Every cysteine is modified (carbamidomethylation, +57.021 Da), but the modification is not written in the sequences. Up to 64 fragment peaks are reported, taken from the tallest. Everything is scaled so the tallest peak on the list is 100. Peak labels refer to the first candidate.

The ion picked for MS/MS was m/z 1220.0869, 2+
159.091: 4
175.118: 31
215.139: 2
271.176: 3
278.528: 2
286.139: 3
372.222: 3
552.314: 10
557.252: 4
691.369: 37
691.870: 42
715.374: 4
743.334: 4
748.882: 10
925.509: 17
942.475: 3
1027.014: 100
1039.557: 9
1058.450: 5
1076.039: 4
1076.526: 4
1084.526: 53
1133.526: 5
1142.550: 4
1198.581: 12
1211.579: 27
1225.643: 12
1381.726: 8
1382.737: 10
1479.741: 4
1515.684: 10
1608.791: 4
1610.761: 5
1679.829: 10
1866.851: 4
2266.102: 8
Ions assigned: 175.118 -> y1 +R, 552.314 -> y4 +YTI, 715.374 -> y5 +Y, 925.509 -> y7 +PL, 1039.557 -> y8 +N, 1225.643 -> y9 +W, 1381.726 -> y10 +R, 691.369 -> y10^2, 748.882 -> y11^2 +D, 1027.014 -> y16^2, 1084.526 -> y17^2 +D, 557.252 -> b6, 743.334 -> b7 +W, 271.176 -> y2-NH3, 372.222 -> y3-NH3, 1479.741 -> y11-NH3, 1133.526 -> y18-NH3^2, 1211.579 -> precursor-NH3^2, 215.139 -> int TI, 286.139 -> int DGL, 159.091 -> imm W, 691.870 -> y10^2 13C, 1382.737 -> y10 13C
Candidate: VGDDGLWAEDRWNPLYYTIR [99%]
Formula: C112H159N29O33; Matched intensity: 84%; Backbone bonds with an ion: 12 of 19; Protein match: Nitrite oxidoreductase beta subunit (nxrB, U6BPQ4); Location: 272-291; Neutral mass: 2438.159 Da; Residues whose order the peaks leave open: V1-D3, G5-L6, A8-E9, P14-L15, Y17-I19

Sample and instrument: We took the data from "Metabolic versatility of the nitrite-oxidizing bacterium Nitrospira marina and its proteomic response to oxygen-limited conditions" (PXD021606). Sampled organism(s): Nitrospira marina Nb-295. Conditions of this sample: strain: Nb-295; material: cells. Digestion was done with trypsin. The peptides were measured on Q Exactive.